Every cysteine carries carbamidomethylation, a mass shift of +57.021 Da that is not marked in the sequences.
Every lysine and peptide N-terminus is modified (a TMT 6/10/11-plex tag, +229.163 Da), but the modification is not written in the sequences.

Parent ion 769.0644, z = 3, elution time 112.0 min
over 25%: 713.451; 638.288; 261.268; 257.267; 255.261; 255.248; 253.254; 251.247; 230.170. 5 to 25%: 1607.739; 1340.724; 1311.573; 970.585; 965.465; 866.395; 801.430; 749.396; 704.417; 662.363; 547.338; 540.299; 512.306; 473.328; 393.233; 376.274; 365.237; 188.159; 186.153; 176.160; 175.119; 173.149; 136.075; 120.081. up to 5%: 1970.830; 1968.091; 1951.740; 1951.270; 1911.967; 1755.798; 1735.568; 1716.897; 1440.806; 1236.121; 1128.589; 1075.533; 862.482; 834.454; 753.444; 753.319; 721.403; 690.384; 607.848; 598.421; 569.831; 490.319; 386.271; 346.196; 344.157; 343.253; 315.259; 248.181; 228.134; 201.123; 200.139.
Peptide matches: {"YFPKGSSDVIDYNGER": "99%"}
Formula: C98[13C]8H159N23[15N]2O32
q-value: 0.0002
Identified fragments: 230.170 whole tag; 638.288 y5; 393.233 b1; 175.119 y1; 1340.724 b8; 965.465 y8; 365.237 a1; 540.299 b2; 136.075 immonium Y; 120.081 immonium F; 1311.573 y12; 512.306 a2; 866.395 y7; 753.319 y6; 834.454 b11^2; 344.157 y3-NH3; 569.831 b6^2

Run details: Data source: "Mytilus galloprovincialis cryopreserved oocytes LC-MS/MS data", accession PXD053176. Source organism: Mytilus galloprovincialis. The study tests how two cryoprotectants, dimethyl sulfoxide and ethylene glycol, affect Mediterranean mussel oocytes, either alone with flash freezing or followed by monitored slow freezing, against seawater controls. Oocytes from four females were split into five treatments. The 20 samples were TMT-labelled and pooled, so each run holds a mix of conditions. Sample details: material: oocytes; multiplexed conditions: seawater control, DMSO 1.5 M, ethylene glycol 1.5 M, each cryoprotectant with flash freezing or monitored slow freezing; fraction: 5. The digest was prepared with trypsin. Mass spectrometer: LTQ Orbitrap Elite.